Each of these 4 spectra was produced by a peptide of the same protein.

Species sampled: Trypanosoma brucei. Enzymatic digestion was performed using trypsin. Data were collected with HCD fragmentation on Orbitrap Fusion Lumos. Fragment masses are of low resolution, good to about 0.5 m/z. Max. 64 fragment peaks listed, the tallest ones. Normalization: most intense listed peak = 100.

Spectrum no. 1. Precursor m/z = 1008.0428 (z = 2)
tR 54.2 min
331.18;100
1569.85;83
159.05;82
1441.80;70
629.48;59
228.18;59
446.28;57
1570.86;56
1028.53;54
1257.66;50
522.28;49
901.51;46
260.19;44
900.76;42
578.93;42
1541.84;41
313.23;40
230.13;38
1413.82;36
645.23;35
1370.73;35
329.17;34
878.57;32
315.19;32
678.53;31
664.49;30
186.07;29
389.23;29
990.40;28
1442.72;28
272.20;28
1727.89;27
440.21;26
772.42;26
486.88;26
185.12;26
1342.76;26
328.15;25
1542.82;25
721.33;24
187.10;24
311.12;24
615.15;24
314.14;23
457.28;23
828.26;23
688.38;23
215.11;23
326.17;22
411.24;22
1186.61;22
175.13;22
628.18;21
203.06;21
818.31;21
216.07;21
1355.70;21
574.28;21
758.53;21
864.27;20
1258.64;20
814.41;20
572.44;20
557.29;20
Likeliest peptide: ITPGYRPQDSAALAQWLK
Certainty: 99%
Fragment ions: imm(W) 159.05, b2 215.11, y2 260.19, y3 446.28, y4-NH3 557.29, y4 574.28, b12 2+ 629.48, y5 645.23, y12 2+ 664.49, b6 688.38, y6 758.53, b16 2+ 878.57, b9 1028.53, b11 1186.61, b12 1257.66, b12 isotope 1258.64, a13 1342.76, b13 1370.73, b14 1441.80, b14 isotope 1442.72, b15 1569.85, b15 isotope 1570.86, a16 1727.89

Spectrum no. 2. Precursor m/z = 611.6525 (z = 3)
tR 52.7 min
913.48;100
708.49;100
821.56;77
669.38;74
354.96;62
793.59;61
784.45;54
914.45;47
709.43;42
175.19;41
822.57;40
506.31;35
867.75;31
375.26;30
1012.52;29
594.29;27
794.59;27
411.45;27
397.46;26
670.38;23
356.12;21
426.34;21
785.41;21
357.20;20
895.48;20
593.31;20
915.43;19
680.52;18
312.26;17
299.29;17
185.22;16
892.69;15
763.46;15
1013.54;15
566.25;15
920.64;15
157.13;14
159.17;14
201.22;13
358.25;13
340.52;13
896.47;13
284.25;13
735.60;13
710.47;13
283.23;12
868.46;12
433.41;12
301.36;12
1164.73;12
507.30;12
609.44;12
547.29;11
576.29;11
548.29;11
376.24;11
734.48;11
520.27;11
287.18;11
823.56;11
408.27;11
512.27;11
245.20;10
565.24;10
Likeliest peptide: VGIRPGQLVEDYMAER
Certainty: 99%
Fragment ions: b2 157.13, y1 175.19, y2-NH3 287.18, b7 2+ 354.96, y3 375.26, y3 isotope 376.24, b4-H2O 408.27, b8 2+ 411.45, b4 426.34, y4 506.31, y4 isotope 507.30, y5 669.38, y5 isotope 670.38, a7 680.52, b7 708.49, b7 isotope 709.43, y6 784.45, y6 isotope 785.41, b8 821.56, b8 isotope 822.57, y15 2+ 867.75, y7 913.48, y7 isotope 914.45, b9 920.64, y8 1012.52, y8 isotope 1013.54, b11 1164.73

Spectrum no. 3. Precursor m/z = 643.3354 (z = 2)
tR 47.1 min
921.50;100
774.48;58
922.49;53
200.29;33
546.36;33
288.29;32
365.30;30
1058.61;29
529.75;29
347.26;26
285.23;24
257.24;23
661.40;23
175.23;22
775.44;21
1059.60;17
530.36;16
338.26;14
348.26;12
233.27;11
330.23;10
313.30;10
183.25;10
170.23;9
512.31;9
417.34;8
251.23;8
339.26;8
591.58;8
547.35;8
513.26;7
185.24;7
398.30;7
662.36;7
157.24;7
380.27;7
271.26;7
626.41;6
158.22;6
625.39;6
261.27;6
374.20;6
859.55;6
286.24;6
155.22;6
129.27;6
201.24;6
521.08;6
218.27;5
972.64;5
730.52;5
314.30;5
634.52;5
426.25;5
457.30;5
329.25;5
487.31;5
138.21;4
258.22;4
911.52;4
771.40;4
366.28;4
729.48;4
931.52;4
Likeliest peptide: NLHFIDEELR
Certainty: 99%
Fragment ions: y1-H2O 157.24, y1 175.23, a2 200.29, y2-NH3 271.26, y2 288.29, b5 2+ 313.30, b3-H2O 347.26, b3 365.30, b3 isotope 366.28, y3 417.34, b4 512.31, y8 2+ 529.75, y4 546.36, y4 isotope 547.35, b5 625.39, p-H2O 2+ 634.52, y5 661.40, y5 isotope 662.36, y6 774.48, y6 isotope 775.44, y7 921.50, y7 isotope 922.49, y8 1058.61, y8 isotope 1059.60

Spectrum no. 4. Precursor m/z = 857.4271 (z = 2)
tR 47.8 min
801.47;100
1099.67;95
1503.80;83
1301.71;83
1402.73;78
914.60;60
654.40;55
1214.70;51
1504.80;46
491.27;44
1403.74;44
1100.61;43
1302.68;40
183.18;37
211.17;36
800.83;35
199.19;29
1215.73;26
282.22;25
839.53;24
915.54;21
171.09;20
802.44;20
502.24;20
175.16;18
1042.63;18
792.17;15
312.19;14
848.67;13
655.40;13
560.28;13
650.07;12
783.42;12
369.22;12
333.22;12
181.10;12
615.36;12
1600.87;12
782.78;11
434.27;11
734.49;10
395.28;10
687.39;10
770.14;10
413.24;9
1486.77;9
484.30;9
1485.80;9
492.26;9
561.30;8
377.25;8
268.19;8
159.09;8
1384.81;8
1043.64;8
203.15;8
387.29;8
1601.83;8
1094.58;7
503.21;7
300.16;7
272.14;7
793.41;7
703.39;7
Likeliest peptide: LPTTSDGQLFYGTGTR
Certainty: 99%
Fragment ions: y1 175.16, a2 183.18, b2 211.17, b3 312.19, y3 333.22, b4-H2O 395.28, b4 413.24, y4 434.27, y5 491.27, y5 isotope 492.26, b6 615.36, y6 654.40, y6 isotope 655.40, b8-NH3 or y7-H2O 783.42, y15-H2O 2+ 792.17, y15 2+ 800.83, y7 801.47, y7 isotope 802.44, p-H2O 2+ 848.67, y8 914.60, y8 isotope 915.54, y9 1042.63, y10 1099.67, y10 isotope 1100.61, y11 1214.70, y11 isotope 1215.73, y12 1301.71, y12 isotope 1302.68, y13-H2O 1384.81, y13 1402.73, y13 isotope 1403.74, y14-H2O 1485.80, y14-NH3 1486.77, y14 1503.80, y14 isotope 1504.80, y15 1600.87, y15 isotope 1601.83

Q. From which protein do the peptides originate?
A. NADH dehydrogenase [ubiquinone] 1 alpha subcomplex assembly factor 3 (Tb11.01.1500, Q383V4).

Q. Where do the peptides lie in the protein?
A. VGIRPGQLVEDYMAER (64-79), LPTTSDGQLFYGTGTR (100-115), ITPGYRPQDSAALAQWLK (192-209), NLHFIDEELR (324-333).

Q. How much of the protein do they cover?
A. 10% of the sequence (60 out of 629 residues).